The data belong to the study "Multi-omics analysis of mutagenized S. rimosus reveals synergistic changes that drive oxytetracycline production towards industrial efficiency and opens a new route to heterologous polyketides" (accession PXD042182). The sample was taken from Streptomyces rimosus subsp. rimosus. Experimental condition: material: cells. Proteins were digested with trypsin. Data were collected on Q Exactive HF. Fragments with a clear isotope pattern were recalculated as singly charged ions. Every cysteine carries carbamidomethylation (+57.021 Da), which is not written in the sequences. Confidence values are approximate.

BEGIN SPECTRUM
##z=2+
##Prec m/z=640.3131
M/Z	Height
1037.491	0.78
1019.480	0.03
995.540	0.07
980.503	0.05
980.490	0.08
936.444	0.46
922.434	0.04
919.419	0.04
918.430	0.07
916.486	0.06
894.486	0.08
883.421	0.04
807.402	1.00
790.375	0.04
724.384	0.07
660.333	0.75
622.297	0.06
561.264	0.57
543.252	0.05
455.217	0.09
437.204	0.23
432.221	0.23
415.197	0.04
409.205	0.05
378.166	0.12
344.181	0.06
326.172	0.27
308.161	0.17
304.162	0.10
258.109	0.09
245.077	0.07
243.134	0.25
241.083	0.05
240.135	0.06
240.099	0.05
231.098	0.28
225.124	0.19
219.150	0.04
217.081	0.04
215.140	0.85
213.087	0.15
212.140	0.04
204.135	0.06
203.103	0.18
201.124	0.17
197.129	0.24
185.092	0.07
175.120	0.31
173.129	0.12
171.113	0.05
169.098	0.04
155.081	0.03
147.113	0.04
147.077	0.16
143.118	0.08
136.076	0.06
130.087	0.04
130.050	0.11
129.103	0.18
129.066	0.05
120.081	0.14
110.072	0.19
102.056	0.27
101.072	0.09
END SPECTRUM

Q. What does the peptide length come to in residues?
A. 10 amino acid residues.

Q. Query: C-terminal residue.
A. R = arginine.

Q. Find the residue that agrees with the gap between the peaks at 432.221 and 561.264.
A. That is a gap of 129.043, so it matches glutamate (E) (residue mass 129.043).

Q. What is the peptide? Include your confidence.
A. ELTEFVEQER - almost certain, 99%

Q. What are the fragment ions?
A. {"y6": 807.402, "a2": 215.140, "y8": 1037.491, "y5": 660.333, "y4": 561.264, "y7": 936.444, "y1": 175.120, "int(TE)": 231.098, "a1": 102.056, "b3-H2O": 326.172, "b2": 243.134, "y3": 432.221, "b2-H2O": 225.124, "int(TE-CO)": 203.103, "int(TE-H2O)": 213.087, "F immonium": 120.081, "int(TEF)": 378.166, "y2": 304.162, "b4-H2O": 455.217, "int(EQ)": 258.109, "Q immonium": 101.072, "y7-H2O": 918.430, "b3": 344.181, "y4-H2O": 543.252, "int(EQ-H2O)": 240.099, "y3-NH3": 415.197, "y6-NH3": 790.375, "y7-NH3": 919.419, "y8-H2O": 1019.480}

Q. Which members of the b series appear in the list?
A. b2 and b3.

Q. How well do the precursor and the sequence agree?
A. Error in ppm: +1.9 (calculated m/z 640.3119).